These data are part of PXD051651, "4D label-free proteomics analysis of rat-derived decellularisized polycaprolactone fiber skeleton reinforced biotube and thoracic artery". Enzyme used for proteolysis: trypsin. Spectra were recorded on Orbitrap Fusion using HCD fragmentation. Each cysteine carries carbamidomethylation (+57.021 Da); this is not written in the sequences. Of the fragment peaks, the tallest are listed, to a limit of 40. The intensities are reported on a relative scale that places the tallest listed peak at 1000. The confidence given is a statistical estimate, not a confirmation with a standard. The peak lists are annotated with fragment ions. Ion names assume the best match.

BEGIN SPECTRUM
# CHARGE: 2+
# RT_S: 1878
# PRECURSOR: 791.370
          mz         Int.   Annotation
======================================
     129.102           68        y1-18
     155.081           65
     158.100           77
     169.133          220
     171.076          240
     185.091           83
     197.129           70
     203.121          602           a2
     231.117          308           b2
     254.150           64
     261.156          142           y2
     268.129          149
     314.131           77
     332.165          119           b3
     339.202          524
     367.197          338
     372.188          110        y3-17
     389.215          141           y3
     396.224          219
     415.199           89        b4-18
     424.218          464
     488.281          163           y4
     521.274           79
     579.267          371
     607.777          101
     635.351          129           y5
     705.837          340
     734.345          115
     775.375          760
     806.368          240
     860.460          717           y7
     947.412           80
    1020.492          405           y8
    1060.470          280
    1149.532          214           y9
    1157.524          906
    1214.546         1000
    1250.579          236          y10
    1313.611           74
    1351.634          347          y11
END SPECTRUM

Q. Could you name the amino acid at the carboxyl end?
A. Lysine, written K.

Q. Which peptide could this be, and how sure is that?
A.
- MVTTECPQFVQNK, almost certain